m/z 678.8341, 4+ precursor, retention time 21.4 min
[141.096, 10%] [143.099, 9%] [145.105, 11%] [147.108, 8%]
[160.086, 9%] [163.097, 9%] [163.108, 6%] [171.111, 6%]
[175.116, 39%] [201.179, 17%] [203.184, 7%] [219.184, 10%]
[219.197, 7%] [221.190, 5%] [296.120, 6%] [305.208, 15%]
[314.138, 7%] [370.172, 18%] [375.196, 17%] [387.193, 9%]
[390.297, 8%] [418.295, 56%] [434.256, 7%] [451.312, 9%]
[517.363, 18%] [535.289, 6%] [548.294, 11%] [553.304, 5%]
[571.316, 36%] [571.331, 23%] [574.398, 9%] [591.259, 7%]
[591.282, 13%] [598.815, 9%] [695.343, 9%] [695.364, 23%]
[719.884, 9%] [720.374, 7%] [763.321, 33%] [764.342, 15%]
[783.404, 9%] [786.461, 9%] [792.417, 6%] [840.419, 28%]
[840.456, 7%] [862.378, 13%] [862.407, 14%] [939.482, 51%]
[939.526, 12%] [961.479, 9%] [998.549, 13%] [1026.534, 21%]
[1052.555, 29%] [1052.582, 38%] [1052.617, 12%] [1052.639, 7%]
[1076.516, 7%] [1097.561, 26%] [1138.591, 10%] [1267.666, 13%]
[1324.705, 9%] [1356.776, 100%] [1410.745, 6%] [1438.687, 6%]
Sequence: [iTRAQ8plex]-ENFPPHAVAGNPTDVVGDTDAER [0.99]
Formula: C109[13C]7H178N33[15N]O41
Theoretical neutral mass: 2711.3094 Da
Source protein: acetate--CoA ligase (ADP-forming) (TEU_11170, A0A097QWI9)
Location: 353-375
Measured neutral mass: 2711.307 Da
Marked peaks:
175.116  y1
763.321  y7
1097.561  b7
695.364  b3
1026.534  b6
370.172  int(GNPT)
375.196  y3
591.282  y5
862.378  y8
1267.666  b9
548.294  b2
719.884  b11++
1324.705  b10
598.815  b8++
434.256  b1
792.417  b4
Likely co-fragmented peptide: [iTRAQ8plex]-IVGPDALPDR, charge 2, m/z 678.89; its peaks: b2 517.363, y5 571.316, b5 786.461, y8 840.419, y9 939.482

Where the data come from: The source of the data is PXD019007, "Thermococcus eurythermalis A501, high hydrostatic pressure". The sample was obtained from Thermococcus eurythermalis. Quantitative proteomics of the hyperthermophilic, piezophilic archaeon Thermococcus eurythermalis A501 under extreme stresses, here high hydrostatic pressure. Cells grown at 40 MPa (at 85°C and 95°C) were compared with the optimal condition (85°C, pH 7, 2.3% NaCl, 10 MPa), using quadruplicate cultures and 8-plex iTRAQ labelling. Sample conditions: strain: A501; material: cells; medium: Thermococcales rich medium; genome: CP008887-CP008888. Proteins were digested with trypsin. Recorded on TripleTOF 5600.